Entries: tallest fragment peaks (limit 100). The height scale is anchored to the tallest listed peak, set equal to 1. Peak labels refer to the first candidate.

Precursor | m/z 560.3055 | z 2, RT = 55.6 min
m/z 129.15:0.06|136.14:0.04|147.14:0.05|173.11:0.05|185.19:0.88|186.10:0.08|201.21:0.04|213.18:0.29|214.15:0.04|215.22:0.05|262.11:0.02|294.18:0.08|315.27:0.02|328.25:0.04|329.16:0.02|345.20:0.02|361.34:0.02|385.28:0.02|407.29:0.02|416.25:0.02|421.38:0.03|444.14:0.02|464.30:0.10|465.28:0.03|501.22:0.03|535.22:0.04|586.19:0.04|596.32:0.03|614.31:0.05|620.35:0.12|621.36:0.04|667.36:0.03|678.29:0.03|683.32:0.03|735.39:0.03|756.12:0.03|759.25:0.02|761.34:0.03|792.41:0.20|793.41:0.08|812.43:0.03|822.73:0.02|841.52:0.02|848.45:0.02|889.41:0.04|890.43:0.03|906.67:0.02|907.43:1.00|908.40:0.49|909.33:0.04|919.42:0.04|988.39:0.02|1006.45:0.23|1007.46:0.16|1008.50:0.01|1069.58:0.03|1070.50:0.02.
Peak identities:
129.15  y1-H2O+
147.14  y1+
185.19  a2+
213.18  b2+
294.18  y2+
328.25  b3+
407.29  y3+
464.30  y4+
465.28  y4+ isotope
620.35  y6+
621.36  y6+ isotope
735.39  y7+
792.41  y8+
793.41  y8+ isotope
889.41  y9-H2O+
907.43  y9+
908.40  y9+ isotope
1006.45  y10+
1007.46  y10+ isotope
Leading candidate: IVDGDGVGIFK (high, 99%)
Molecular formula: C51H82N12O16; Theoretical neutral mass: 1118.5972 Da; Error: -0.6 ppm; Cleavages seen: 9 of 10; Protein: Cadherin 7, type 2 (Cdh7, B2RUF4); Protein's organism: Mus musculus; Measured neutral mass: 1118.596 Da; Residues the ladder does not order: G6-V7

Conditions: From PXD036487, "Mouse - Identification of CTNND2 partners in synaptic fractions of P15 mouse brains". Sample species: Mus musculus. Cleavage enzyme: trypsin. Acquisition: HCD on Orbitrap Fusion. Fragment tolerance: 0.5 m/z.